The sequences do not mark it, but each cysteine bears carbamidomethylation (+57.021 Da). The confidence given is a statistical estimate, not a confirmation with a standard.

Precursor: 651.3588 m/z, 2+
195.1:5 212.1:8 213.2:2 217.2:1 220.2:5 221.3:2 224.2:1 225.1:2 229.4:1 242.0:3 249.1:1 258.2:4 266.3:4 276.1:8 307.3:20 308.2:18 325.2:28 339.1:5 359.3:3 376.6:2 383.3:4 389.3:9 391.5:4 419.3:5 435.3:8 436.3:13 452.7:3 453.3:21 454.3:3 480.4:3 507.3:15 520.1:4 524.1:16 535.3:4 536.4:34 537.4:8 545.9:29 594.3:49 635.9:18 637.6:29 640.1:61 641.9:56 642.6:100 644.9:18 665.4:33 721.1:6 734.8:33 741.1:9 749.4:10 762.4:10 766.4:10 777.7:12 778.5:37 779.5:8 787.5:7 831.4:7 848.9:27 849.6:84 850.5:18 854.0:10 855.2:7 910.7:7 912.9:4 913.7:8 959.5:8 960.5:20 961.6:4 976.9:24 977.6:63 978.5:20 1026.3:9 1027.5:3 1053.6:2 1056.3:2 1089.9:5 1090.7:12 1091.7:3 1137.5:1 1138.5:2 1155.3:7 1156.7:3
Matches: {"NPLQALEFIEK": "99%"}
Modified residues: none
Formula: C60H96N14O18
Precursor mass error: +0.3 ppm
Share of listed intensity explained: 59%
Bond coverage: 9 of 10
Neutral mass: 1300.703 Da
Order not fixed by the main ion series: E10-K11
Peak identities: 276.1 y2; 389.3 y3; 536.4 y4; 665.4 y5; 778.5 y6; 849.6 y7; 977.6 y8; 1090.7 y9; 545.9 y9++; 594.3 y10++; 212.1 b2; 325.2 b3; 453.3 b4; 766.4 b7; 913.7 b8; 258.2 y2-H2O; 831.4 y7-H2O; 960.5 y8-NH3; 195.1 b2-NH3; 307.3 b3-H2O; 435.3 b4-H2O; 436.3 b4-NH3; 507.3 b5-NH3; 749.4 b7-NH3; 642.6 p-H2O++; 454.3 b4 isotope; 537.4 y4 isotope; 779.5 y6 isotope; 850.5 y7 isotope; 961.6 y8-NH3 isotope; 978.5 y8 isotope; 1091.7 y9 isotope

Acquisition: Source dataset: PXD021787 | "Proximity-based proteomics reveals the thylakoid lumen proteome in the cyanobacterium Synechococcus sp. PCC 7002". Species in the dataset: Synechococcus sp. and Picosynechococcus sp. PCC 7002. The sample: strain: PCC 7002; material: cells; medium: A+ medium, 37 °C, continuous light; treatment: biotin-phenol 2.5 mM 30 min then H2O2 10 mM 1 min (APEX2 labelling); extract: streptavidin enrichment of biotinylated proteins, on-bead trypsin digest. The proteins were cleaved with trypsin. Data acquired on Q Exactive HF-X. MS2 resolution: low (0.5 m/z tolerance).